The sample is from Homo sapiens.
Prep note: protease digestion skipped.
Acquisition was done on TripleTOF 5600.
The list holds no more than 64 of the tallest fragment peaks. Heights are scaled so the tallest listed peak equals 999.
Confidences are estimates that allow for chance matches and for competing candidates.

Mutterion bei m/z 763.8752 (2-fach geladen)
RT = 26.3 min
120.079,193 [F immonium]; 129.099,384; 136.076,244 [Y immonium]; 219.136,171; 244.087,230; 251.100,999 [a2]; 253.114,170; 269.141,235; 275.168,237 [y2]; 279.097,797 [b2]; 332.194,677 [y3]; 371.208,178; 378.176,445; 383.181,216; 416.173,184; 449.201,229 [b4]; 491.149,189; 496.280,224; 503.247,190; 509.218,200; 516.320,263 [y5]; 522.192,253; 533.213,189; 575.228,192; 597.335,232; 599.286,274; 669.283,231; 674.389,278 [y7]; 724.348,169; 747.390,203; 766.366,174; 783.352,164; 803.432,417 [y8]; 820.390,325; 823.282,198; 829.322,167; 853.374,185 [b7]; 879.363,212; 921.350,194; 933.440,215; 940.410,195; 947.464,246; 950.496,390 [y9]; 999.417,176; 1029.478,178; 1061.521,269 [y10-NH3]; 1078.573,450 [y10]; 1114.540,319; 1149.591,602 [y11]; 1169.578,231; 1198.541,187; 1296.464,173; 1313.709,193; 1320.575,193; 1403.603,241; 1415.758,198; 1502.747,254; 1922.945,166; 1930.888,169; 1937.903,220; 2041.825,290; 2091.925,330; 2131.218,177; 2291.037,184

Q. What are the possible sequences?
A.
1. DYVAQFEASALGKQ, 0.99